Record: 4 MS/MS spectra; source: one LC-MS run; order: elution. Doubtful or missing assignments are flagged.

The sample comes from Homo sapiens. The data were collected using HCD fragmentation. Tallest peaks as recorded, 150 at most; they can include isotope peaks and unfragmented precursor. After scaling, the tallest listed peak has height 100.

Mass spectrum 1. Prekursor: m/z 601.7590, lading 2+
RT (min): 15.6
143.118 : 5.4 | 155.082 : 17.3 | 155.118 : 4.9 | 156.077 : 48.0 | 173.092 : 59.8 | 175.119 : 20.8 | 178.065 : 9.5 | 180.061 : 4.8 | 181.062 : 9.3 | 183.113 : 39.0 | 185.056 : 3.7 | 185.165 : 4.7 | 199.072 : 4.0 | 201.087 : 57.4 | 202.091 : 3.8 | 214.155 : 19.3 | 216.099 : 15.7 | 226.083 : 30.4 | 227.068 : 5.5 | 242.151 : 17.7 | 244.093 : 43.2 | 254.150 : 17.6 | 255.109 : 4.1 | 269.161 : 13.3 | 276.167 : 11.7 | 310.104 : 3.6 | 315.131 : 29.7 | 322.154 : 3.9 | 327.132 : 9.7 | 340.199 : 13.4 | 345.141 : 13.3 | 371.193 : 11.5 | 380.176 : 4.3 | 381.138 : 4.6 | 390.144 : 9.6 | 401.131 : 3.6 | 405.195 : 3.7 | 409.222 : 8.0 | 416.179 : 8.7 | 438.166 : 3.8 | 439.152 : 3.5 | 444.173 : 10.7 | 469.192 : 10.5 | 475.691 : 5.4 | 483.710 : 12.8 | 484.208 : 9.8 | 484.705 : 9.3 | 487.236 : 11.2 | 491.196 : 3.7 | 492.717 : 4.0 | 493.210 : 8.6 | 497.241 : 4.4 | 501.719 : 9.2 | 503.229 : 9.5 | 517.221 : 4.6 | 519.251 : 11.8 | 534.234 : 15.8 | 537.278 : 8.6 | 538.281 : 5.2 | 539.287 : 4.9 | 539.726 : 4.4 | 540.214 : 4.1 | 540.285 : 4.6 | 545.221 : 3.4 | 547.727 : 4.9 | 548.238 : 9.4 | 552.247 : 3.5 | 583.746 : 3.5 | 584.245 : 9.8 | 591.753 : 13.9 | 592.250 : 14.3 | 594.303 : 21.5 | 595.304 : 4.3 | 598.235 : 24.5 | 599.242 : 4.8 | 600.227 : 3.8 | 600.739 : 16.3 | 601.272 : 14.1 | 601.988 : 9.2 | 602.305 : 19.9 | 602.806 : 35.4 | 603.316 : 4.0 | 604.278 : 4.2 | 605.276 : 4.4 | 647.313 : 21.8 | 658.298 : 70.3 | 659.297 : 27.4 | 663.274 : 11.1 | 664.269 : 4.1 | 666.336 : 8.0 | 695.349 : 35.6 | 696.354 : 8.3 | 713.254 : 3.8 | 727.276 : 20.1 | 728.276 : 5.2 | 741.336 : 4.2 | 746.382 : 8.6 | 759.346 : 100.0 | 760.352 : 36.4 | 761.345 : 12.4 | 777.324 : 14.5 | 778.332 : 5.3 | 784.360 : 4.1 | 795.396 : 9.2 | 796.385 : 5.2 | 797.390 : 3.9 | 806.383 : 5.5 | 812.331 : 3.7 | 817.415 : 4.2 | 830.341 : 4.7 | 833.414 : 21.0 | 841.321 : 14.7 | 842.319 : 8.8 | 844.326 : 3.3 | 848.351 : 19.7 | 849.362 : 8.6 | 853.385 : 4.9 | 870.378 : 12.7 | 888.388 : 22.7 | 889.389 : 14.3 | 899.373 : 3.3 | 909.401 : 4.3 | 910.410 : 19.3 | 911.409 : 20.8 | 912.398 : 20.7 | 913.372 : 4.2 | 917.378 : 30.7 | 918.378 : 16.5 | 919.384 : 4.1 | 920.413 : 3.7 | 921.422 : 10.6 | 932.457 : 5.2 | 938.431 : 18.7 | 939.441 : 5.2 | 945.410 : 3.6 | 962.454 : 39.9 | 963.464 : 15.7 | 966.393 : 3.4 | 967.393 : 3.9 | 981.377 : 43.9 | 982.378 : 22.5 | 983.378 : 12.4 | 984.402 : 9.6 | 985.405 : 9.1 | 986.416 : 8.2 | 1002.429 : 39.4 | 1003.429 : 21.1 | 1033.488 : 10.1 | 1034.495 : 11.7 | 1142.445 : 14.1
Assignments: y1 +H (156.08) | y2 +I (269.16) | y3 +A (340.20) | y4 +M(+15.99) (487.24) | y6 +GN (658.30) | y7 +T (759.35) | y7++ (380.18) | y8 +E (888.39) | y9 +N (1002.43) | y9++ (501.72) | b2 +AE (201.09) | b3 +N (315.13) | b4 +E (444.17) | b5 +T (545.22) | y5-CH4SO (537.28) | y5-NH3 (584.25) | y6-CH4SO (594.30) | y7-CH4SO (695.35) | y7-H2O (741.34) | y8-H2O (870.38) | y9-CH4SO (938.43) | y9-H2O++ (492.72) | y9-NH3++ (493.21) | a2 (173.09) | a4 (416.18) | int. NET-H2O (327.13) | int. NET (345.14) | int. GNM(+15.99)A (390.14) | b2 M+1 (202.09) | y5-CH4SO M+1 (538.28) | y6-CH4SO M+1 (595.30) | y6 M+1 (659.30) | y7-CH4SO M+1 (696.35) | y7 M+1 (760.35) | y8 M+1 (889.39) | y9-CH4SO M+1 (939.44) | y9 M+1 (1003.43)
Peptide call: AENETGNM(+15.99)AIH [99%]
Mods: oxidation on M8
Share of listed intensity explained: 39%
Protein match: Rho GTPase-activating protein 15 (ARHGAP15, Q53QZ3)

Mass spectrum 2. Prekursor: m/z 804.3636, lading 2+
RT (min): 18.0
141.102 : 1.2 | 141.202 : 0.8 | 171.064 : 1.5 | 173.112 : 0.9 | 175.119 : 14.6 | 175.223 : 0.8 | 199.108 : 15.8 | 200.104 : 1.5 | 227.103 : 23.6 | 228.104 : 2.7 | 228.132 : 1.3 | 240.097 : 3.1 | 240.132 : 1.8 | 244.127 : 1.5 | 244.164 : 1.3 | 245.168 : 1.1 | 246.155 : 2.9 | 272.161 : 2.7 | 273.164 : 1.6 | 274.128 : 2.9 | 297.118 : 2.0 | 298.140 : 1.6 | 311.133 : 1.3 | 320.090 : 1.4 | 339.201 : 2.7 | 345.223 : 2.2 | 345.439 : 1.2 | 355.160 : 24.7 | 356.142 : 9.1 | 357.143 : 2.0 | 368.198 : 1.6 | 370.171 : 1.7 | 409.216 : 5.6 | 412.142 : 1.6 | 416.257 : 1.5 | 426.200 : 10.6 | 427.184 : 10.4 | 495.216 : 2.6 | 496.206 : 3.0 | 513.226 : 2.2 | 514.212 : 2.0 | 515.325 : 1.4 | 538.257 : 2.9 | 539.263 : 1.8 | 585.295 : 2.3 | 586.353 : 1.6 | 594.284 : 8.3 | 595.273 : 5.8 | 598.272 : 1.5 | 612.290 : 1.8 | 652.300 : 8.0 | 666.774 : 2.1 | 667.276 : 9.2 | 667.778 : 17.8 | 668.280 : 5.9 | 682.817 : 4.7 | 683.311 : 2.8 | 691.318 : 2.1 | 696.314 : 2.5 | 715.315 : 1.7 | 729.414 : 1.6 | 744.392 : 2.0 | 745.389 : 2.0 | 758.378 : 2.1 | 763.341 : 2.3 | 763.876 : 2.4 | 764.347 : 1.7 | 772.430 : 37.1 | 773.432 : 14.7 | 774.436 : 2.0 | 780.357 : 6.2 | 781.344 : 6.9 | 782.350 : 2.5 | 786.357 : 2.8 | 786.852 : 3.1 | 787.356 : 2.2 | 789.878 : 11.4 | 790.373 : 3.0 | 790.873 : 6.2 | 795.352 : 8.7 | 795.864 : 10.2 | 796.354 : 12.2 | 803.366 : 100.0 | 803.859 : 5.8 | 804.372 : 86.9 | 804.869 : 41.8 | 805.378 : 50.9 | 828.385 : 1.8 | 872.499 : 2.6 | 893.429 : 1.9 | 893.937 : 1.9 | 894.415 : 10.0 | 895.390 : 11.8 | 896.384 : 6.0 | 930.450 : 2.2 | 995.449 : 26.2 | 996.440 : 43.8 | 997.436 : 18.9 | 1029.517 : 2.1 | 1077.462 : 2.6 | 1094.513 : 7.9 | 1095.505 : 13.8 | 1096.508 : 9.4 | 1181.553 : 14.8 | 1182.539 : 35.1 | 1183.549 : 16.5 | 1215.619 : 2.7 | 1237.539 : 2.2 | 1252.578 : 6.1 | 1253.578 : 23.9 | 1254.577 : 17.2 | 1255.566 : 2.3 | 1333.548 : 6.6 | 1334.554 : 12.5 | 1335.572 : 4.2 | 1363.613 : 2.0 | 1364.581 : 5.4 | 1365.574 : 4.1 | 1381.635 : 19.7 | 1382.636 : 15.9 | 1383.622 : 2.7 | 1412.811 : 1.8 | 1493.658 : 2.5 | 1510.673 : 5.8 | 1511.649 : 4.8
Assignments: y1 +R (175.12) | y2 +A (246.16) | y3 +Y (409.22) | y4 +E (538.26) | y5 +N (652.30) | y6 +Q (780.36) | y7 +N(+0.98) (895.39) | y8 +T (996.44) | y9 +V (1095.51) | y10 +S (1182.54) | y11 +A (1253.58) | y12 +Q (1381.64) | y12++ (691.32) | y13 +E (1510.67) | b2 +PE (227.10) | b3 +Q (355.16) | b4 +A (426.20) | b5 +S (513.23) | b6 +V (612.29) | b8 +TN(+0.98) (828.39) | y6-NH3 (763.34) | y12-H2O (1363.61) | y12-NH3 (1364.58) | y12-NH3++ (682.82) | y13-NH3 (1493.66) | b5-H2O (495.22) | b5-NH3 (496.21) | b6-H2O (594.28) | b6-NH3 (595.27) | b7-NH3 (696.31) | a2 (199.11) | precursor-H2O++ (795.35) | precursor-NH3++ (795.86) | precursor++ (804.37) | int. QA (200.10) | b2 M+1 (228.10) | y4 M+1 (539.26) | y6-NH3 M+1 (764.35) | precursor++ M+1 (804.87) | precursor++ M+2 (805.38) | y8 M+1 (997.44) | y9 M+1 (1096.51) | y10 M+1 (1183.55) | y11 M+1 (1254.58) | y12-NH3 M+1 (1365.57) | y12 M+1 (1382.64)
Peptide call: PEQASVTN(+0.98)QNEYAR [60%] / PEQASVTNQ(+0.98)NEYAR [30%]
The site of the modification is ambiguous.
Protein match: Palmitoyltransferase ZDHHC20 (ZDHHC20, Q5W0Z9)

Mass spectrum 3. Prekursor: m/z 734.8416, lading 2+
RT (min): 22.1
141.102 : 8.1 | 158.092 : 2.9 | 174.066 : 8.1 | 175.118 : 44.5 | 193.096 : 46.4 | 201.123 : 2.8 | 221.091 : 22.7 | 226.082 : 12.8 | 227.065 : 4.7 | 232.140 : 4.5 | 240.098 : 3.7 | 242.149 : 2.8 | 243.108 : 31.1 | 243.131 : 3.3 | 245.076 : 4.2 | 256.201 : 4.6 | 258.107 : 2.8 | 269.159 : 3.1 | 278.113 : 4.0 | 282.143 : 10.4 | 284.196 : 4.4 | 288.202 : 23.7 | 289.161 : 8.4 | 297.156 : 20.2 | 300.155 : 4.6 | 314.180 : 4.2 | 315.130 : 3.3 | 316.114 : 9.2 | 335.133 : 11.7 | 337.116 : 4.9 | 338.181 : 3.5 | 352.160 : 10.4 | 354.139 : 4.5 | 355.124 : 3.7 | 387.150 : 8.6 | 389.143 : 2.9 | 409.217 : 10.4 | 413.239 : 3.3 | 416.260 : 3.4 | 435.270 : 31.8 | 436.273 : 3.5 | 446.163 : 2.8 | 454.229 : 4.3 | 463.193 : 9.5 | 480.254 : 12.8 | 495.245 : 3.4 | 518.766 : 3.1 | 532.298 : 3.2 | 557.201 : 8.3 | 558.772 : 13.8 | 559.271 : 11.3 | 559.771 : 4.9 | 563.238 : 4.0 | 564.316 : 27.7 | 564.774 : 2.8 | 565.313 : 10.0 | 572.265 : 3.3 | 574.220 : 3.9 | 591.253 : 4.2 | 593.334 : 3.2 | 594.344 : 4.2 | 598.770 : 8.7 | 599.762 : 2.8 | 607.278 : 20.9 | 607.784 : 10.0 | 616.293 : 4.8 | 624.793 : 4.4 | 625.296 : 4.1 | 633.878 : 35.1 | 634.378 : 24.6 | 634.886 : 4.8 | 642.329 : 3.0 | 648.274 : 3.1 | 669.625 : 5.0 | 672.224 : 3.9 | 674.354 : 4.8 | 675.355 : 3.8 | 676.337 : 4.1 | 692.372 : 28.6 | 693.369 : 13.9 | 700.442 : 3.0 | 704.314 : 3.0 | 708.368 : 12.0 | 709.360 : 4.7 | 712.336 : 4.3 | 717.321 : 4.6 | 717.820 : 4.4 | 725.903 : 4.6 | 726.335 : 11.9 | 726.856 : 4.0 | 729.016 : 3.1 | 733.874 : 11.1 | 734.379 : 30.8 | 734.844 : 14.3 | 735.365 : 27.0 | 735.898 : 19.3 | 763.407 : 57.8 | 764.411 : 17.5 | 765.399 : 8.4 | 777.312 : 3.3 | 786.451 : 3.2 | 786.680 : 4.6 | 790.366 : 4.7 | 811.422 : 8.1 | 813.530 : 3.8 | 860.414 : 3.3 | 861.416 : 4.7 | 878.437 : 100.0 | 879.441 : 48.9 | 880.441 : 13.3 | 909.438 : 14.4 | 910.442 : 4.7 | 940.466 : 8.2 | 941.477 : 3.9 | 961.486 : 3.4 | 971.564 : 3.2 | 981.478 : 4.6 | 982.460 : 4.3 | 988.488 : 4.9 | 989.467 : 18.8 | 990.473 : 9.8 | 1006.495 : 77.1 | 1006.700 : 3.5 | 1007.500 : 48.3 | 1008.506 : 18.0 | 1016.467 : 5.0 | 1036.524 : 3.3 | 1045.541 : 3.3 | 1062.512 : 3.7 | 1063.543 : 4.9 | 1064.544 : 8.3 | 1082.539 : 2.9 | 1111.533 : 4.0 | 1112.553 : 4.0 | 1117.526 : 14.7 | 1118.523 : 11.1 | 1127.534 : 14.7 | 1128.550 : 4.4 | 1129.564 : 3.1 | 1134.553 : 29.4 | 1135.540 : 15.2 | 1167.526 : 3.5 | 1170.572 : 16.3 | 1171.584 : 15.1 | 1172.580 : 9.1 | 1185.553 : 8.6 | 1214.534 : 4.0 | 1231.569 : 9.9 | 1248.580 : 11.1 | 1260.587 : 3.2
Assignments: y1 +R (175.12) | y2 +L (288.20) | y3 +F (435.27) | y4 +E (564.32) | y5 +Q (692.37) | y6 +A (763.41) | y7 +D (878.44) | y8 +Q (1006.50) | y9 +Q (1134.55) | y10 +N (1248.58) | y10++ (624.79) | b2 +GY (221.09) | b3 +N (335.13) | b4 +Q (463.19) | b5 +Q (591.25) | b7 +DA (777.31) | y1-NH3 (158.09) | y5-H2O (674.35) | y7-H2O (860.41) | y7-NH3 (861.42) | y8-H2O (988.49) | y8-NH3 (989.47) | y8-NH3++ (495.25) | y9-NH3 (1117.53) | y9-H2O++ (558.77) | y10-NH3 (1231.57) | y10-NH3++ (616.29) | b4-NH3 (446.16) | b5-NH3 (574.22) | a2 (193.10) | precursor-NH3++ (726.34) | precursor++ (734.84) | int. QE-H2O (240.10) | int. NQ (243.11) | int. QE (258.11) | int. YN (278.11) | int. QDA (315.13) | y3 M+1 (436.27) | y9-H2O++ M+1 (559.27) | y9-H2O++ M+2 (559.77) | y10++ M+1 (625.30) | y5-H2O M+1 (675.36) | y6 M+1 (764.41) | y7 M+1 (879.44) | y7 M+2 (880.44) | y8-NH3 M+1 (990.47) | y8 M+1 (1007.50) | y8 M+2 (1008.51) | y9-NH3 M+1 (1118.52)
Peptide call: GYNQQDAQEFLR [99%]
Mods: none
Share of listed intensity explained: 55%
Protein match: Ubiquitin carboxyl-terminal hydrolase 2 (USP2, O75604)

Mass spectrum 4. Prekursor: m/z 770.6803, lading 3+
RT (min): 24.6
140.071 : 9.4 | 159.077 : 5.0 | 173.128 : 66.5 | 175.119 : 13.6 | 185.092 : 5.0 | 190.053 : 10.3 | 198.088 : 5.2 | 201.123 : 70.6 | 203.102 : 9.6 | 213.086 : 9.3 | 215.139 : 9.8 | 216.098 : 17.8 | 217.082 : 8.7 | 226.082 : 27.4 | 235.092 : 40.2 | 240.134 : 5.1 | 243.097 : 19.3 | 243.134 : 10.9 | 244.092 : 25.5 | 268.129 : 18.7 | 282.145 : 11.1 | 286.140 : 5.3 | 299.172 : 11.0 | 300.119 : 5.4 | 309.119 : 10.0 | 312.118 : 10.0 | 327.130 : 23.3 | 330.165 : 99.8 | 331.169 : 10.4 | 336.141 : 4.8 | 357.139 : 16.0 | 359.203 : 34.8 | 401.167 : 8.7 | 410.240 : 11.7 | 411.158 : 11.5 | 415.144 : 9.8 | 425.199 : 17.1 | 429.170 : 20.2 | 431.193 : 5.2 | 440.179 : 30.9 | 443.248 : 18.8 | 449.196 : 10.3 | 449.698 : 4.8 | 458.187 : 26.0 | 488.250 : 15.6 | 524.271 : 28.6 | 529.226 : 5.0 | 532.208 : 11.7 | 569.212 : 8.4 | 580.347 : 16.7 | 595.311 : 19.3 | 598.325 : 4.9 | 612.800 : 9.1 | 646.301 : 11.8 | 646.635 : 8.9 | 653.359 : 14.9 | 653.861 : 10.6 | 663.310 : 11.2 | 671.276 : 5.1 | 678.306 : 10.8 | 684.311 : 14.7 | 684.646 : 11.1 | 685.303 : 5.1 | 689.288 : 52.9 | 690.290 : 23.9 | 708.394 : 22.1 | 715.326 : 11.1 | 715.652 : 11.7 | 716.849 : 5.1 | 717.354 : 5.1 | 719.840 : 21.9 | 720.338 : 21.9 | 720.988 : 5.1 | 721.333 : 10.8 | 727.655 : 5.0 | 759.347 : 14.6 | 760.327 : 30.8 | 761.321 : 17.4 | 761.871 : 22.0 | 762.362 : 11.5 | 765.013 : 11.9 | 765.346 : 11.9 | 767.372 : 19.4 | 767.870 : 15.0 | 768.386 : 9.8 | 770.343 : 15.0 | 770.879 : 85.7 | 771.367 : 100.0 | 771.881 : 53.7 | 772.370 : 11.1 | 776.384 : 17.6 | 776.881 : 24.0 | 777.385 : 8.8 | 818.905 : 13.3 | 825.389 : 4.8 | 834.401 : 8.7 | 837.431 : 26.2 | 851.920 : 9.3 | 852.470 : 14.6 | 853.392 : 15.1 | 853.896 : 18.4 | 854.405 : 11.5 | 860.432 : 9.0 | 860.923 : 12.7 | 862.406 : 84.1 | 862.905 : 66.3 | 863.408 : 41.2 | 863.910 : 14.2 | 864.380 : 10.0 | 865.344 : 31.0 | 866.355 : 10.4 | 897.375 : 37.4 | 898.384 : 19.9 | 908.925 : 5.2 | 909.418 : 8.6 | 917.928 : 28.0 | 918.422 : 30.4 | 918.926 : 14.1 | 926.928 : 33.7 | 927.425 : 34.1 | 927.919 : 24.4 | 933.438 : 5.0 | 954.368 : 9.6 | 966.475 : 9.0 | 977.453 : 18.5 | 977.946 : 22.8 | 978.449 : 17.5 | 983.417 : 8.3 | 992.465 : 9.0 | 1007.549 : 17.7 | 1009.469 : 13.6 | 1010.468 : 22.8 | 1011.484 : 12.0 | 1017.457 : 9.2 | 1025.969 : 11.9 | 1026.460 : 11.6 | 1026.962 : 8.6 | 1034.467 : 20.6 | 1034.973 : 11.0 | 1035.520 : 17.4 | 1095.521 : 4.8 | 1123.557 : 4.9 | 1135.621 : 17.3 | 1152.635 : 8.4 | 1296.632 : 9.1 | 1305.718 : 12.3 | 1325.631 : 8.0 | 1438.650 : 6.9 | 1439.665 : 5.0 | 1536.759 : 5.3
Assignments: y4 (429.17) | y6 +PY (689.29) | y7 +A (760.33) | y8 +H (897.38) | y8++ (449.20) | y9 +L (1010.47) | y10 +L (1123.56) | y13++ +NSN (719.84) | y14++ +L (776.38) | y16++ +GD (862.41) | y17++ +E (926.93) | y18++ +T (977.45) | y19++ +N (1034.47) | b2 +(+42.01)-AE (243.10) | b3 +N (357.14) | b4 +T (458.19) | y4-H2O (411.16) | y6-H2O (671.28) | y6-H2O++ (336.14) | y9-H2O (992.47) | y14-H2O++ (767.37) | y15-NH3++ (825.39) | y16-H2O++ (853.39) | y16-NH3++ (853.90) | y17-H2O++ (917.93) | y19-NH3++ (1025.97) | b4-H2O (440.18) | b5-H2O (569.21) | precursor-NH3+++ (765.01) | int. GDL (286.14) | y8++ M+1 (449.70) | y6 M+1 (690.29) | y13++ M+1 (720.34) | precursor-NH3+++ M+1 (765.35) | y14-H2O++ M+1 (767.87) | y14++ M+1 (776.88) | y14++ M+2 (777.39) | y16-NH3++ M+1 (854.41) | y16++ M+1 (862.91) | y16++ M+2 (863.41) | y16++ M+3 (863.91) | y8 M+1 (898.38) | y17-H2O++ M+1 (918.42) | y17-H2O++ M+2 (918.93) | y17++ M+1 (927.43) | y17++ M+2 (927.92) | y18++ M+1 (977.95) | y18++ M+2 (978.45) | y19++ M+1 (1034.97)
Peptide call: (+42.01)-AENTEGDLNSNLLHAPYHTGD [99%]
Mods: acetylation on the N-terminus
Share of listed intensity explained: 39%
Protein match: Glucose 1,6-bisphosphate synthase (PGM2L1, Q6PCE3)